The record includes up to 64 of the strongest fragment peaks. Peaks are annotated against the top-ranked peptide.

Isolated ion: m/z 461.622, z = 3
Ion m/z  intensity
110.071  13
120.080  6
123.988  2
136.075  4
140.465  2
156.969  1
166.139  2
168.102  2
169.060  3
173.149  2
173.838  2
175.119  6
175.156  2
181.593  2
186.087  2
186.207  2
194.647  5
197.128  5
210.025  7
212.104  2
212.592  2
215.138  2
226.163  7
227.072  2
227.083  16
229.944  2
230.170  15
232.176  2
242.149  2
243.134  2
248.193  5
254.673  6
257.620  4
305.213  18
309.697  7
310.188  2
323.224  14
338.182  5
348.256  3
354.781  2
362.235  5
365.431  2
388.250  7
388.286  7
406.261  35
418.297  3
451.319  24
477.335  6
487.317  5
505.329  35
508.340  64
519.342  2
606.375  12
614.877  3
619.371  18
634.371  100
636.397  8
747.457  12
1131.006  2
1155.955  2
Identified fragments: 451.319 is y1 +K[TMTpro] | 226.163 is y1^2 | 508.340 is y2 +G | 254.673 is y2^2 | 636.397 is y3 +Q | 406.261 is b1 +[TMTpro]-T | 505.329 is b2 +V | 634.371 is b3 +E | 747.457 is b4 +L | 619.371 is y3-NH3 | 310.188 is y3-NH3^2 | 487.317 is b2-H2O | 477.335 is a2 | 606.375 is a3 | 186.087 is internal-QG | 215.138 is internal-EL-CO | 242.149 is internal-LQ | 243.134 is internal-EL | 305.213 is whole tag
Candidate sequences:
  [TMTpro]-TVELQGK[TMTpro], probability 0.98
Chemical formula: C49[13C]14H109N11[15N]4O18 | Theoretical neutral mass: 1381.8426 Da | Intensity explained: 67% | Backbone bonds with an ion: 6 of 6 | Source protein: Ras-related protein Rab-10 (Rab10, P35281) | Location: 50-56 | Residues whose order the peaks leave open: none

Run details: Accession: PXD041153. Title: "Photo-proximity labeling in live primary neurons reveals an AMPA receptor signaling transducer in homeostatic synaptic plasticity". The analysed material came from Rattus norvegicus. Protease used: trypsin. MS used: Orbitrap Exploris 480. The software merged each recognised isotope cluster into one peak at charge 1.